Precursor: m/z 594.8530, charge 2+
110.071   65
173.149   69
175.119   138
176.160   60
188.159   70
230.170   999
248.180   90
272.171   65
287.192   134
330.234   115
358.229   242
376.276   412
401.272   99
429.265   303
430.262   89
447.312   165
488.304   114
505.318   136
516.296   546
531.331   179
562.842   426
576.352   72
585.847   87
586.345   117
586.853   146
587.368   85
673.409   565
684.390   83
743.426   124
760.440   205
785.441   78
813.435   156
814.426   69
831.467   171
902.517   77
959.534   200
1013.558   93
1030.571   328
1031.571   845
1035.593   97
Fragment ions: {"y1": 376.276, "y2": 505.318, "y3": 576.352, "y4": 673.409, "y5": 760.440, "y6": 831.467, "y7": 902.517, "b1": 287.192, "b2": 358.229, "b3": 429.265, "b4": 516.296, "b6": 684.390, "b7": 813.435, "a2": 330.234, "a3": 401.272, "a4": 488.304, "a7": 785.441, "precursor-H2O++": 585.847, "precursor-NH3++": 586.345, "cleaved tag": 230.170}
Candidates:
  [+229.1629]-GAASPAQ[+0.9840]K[+229.1629] (99%)
Elemental formula: C46[13C]8H91N11[15N]2O16; Calculated monoisotopic mass: 1187.6916 Da; Precursor error: -0.1 ppm; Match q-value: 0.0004; Protein: Microtubule-associated protein tau (Mapt, P10637); Protein positions: 448-455; Protein's organism: Mus musculus; Observed mass: 1187.691 Da

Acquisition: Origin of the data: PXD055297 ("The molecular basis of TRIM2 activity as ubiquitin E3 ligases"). Organisms in this study: Homo sapiens and Mus musculus. Sample details: method: TMT isobaric labelling, high pH reversed-phase fractionation, nanoLC-MS/MS DDA; fraction: fraction 10. The proteins were cleaved with trypsin. Fragmentation method: HCD.